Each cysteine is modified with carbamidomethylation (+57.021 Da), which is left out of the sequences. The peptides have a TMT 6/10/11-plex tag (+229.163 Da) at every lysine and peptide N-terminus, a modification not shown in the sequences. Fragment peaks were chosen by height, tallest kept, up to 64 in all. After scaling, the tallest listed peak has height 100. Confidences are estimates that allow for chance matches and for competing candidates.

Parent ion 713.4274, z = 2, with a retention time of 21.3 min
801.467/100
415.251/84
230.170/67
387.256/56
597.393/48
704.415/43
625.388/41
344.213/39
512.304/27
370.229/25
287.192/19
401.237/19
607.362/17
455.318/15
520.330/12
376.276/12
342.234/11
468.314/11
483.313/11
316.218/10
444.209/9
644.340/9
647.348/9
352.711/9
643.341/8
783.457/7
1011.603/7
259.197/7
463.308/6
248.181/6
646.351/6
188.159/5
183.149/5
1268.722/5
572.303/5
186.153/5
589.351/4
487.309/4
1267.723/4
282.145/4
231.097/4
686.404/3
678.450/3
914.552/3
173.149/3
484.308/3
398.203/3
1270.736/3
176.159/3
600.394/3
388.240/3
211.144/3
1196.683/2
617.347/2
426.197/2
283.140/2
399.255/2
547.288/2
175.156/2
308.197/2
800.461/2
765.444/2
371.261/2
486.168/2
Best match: GGAPLPPSGSK
Estimated confidence: very strong
Mods: only the fixed ones; Calculated mass: 1424.8393 Da; Backbone bonds with an ion: 10 of 10; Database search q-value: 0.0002; Protein's organism: Rattus norvegicus; Order not fixed by the main ion series: none
Interpreted peaks:
y6	801.467
b3	415.251
tag ion	230.170
a3	387.256
a5	597.393
y5	704.415
b5	625.388
b2	344.213
b4	512.304
b1	287.192
y6(2+)	401.237
y4	607.362
y3	520.330
y1	376.276
a2	316.218
y5(2+)	352.711
y6-18	783.457
y8	1011.603
a1	259.197
y2	463.308
internal-PL-28	183.149
y4-18	589.351
internal-PPS	282.145
y5-18	686.404
y7	914.552
a4	484.308
internal-PL	211.144
internal-PPSGS	426.197
internal-PLP	308.197

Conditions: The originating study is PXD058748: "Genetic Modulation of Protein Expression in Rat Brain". Organism: Rattus norvegicus. Sample conditions: material: whole brain. Proteins were proteolysed with trypsin. Data were collected with HCD fragmentation on Orbitrap Fusion.